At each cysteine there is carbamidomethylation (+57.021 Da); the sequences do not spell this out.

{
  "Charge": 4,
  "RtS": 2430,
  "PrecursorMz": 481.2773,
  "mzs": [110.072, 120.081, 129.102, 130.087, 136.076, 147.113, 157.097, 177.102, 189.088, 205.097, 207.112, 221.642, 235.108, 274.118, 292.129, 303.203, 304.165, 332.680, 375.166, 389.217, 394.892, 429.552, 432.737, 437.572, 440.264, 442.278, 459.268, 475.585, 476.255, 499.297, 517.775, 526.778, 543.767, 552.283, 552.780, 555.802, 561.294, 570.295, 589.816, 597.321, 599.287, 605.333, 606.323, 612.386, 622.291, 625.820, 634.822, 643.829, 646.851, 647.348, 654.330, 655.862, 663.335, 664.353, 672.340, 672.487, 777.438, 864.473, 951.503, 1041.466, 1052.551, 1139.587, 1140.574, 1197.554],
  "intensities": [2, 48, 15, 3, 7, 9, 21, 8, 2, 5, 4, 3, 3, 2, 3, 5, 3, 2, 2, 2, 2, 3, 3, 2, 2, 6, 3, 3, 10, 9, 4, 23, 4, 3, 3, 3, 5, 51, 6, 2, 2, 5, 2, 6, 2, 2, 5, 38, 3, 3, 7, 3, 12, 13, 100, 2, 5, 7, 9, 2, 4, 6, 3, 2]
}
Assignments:
442.278	y4
221.642	y4^2+
499.297	y5 +G
612.386	y6 +L
555.802	b9^2+
605.333	b10^2+ +V
655.862	b11^2+ +T
437.572	b11^3+
646.851	b11-H2O^2+
647.348	b11-NH3^2+
Suggested sequence: KVREPKEENVTLGPAVR (90%)
PTMs: none
Molecular formula: C83H144N26O26
Bonds covered: 5 of 16
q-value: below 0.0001
Apparently also in the isolation window: VGFSTSSLHSHGVK (3+), giving y1 147.113, b2 157.097, y3 303.203, b3 304.165, y4 440.264, y6 664.353, y7 777.438, y8 864.473, y9 951.503, y10 1052.551, y11 1139.587

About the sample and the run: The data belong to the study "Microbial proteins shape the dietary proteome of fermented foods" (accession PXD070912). Sample details: material: tempeh; extract: SDS lysate, S-Trap tryptic peptides. For digestion, trypsin was used. Fragment spectra were generated by HCD and measured on Orbitrap Exploris 480.